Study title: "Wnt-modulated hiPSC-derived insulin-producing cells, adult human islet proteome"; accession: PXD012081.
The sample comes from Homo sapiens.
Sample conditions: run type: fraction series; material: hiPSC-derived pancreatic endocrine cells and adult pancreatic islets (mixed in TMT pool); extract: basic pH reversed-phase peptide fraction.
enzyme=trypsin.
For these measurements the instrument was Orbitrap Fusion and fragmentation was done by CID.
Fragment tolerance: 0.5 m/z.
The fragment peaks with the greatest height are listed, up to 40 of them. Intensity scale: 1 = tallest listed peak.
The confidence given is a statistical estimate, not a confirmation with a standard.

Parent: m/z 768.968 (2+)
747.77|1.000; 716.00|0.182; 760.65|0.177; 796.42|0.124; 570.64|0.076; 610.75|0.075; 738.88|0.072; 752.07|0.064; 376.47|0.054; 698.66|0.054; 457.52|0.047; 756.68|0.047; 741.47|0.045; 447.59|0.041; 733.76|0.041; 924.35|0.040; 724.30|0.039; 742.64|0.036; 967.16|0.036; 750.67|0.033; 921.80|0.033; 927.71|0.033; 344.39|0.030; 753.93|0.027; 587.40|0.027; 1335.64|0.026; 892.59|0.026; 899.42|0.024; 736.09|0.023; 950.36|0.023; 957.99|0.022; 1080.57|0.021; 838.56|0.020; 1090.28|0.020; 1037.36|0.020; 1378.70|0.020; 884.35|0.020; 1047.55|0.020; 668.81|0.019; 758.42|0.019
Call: [+229.1629]-NLLYLM[+15.9949]PAK[+229.1629]
How sure: very likely
PTMs: a TMT 6/10/11-plex tag on the N-terminus, oxidation on M6 and a TMT 6/10/11-plex tag on K9
Theoretical neutral mass: 1535.9151 Da
Intensity explained: 10%
Cleavages seen: 6 of 8
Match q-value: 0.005
Protein: Interleukin-18 receptor 1 (IL18R1, Q13478)
Precursor neutral mass: 1535.921 Da
Order not shown by the fragments: L5-P7
Annotated peaks:
  344.39 b1
  376.47 y1
  447.59 y2
  457.52 b2
  570.64 b3
  733.76 b4